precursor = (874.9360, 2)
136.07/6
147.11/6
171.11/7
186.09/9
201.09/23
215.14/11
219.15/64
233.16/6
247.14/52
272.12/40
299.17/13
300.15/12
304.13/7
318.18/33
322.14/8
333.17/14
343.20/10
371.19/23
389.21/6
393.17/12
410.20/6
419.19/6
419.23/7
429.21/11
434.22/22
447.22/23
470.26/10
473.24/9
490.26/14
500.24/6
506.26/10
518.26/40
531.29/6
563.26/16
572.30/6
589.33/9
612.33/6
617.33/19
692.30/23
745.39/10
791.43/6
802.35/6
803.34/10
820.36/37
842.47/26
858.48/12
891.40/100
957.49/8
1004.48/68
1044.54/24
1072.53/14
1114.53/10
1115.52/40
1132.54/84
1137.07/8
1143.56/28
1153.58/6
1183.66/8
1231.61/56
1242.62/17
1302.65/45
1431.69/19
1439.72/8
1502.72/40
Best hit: FVAEAVQLAQEETGEK 99%
Mods: none
Elemental formula: C76H121N19O28
Calculated mass: 1747.8628 Da
Mass error: -3.1 ppm
Bonds covered: 13 of 15
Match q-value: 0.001
Order taken from the database: F1-V2, G14-E15
Fragment assignments:
- 147.11: y1
- 333.17: y3
- 434.22: y4
- 563.26: y5
- 692.30: y6
- 820.36: y7
- 891.40: y8
- 1004.48: y9
- 1132.54: y10
- 1231.61: y11
- 1302.65: y12
- 1431.69: y13
- 1502.72: y14
- 247.14: b2
- 318.18: b3
- 447.22: b4
- 518.26: b5
- 617.33: b6
- 745.39: b7
- 802.35: y7-H2O
- 803.34: y7-NH3
- 1114.53: y10-H2O
- 1115.52: y10-NH3
- 429.21: b4-H2O
- 500.24: b5-H2O
- 219.15: a2
- 419.23: a4
- 490.26: a5
- 589.33: a6
- 171.11: VA internal
- 201.09: AE internal
- 272.12: AEA internal
- 299.17: AVQ internal
- 300.15: VAE internal
- 371.19: VAEA internal

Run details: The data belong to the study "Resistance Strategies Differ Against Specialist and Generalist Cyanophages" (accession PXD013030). Conditions of this sample: organism: Synechococcus; treatment: cyanophage infection. Digestion of the proteins employed trypsin. Acquisition: HCD on Q Exactive.